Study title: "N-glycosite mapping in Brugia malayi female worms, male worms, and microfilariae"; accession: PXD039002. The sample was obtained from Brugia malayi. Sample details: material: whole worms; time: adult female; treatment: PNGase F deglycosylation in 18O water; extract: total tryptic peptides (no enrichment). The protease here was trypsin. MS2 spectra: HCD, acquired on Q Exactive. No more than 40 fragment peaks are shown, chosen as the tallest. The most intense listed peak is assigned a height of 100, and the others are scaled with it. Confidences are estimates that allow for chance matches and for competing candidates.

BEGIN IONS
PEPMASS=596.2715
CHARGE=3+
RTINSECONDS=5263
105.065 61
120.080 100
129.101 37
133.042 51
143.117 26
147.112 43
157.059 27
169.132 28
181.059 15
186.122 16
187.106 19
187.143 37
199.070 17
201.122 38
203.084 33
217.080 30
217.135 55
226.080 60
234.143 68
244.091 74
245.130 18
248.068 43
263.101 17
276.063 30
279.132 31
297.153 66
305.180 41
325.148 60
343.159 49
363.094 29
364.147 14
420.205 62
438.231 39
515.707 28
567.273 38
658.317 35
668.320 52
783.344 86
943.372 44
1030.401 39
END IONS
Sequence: ENVLMAVSC(cam)DTFDASK (prob. 0.99)
Modifications: carbamidomethylation on C9
Theoretical neutral mass: 1785.7913 Da
Precursor error: +0.7 ppm
Share of listed intensity explained: 79%
Bond coverage: 12 of 15
Measured neutral mass: 1785.793 Da
Order taken from the database: E1-N2, L4-A6
Interpreted peaks: 147.112 [y1] | 234.143 [y2] | 305.180 [y3] | 420.205 [y4] | 567.273 [y5] | 668.320 [y6] | 783.344 [y7] | 943.372 [y8] | 1030.401 [y9] | 515.707 [y9^2] | 244.091 [b2] | 343.159 [b3] | 658.317 [b6] | 129.101 [y1-H2O] | 226.080 [b2-H2O] | 325.148 [b3-H2O] | 438.231 [b4-H2O] | 187.106 [internal VS] | 199.070 [internal DT-H2O] | 203.084 [internal MA] | 217.080 [internal DT] | 217.135 [internal LM-CO] | 245.130 [internal LM] | 248.068 [internal SC(cam)] | 263.101 [internal FD] | 276.063 [internal C(cam)D] | 363.094 [internal SC(cam)D] | 364.147 [internal DTF] | 120.080 [immonium F] | 133.042 [immonium C(cam)]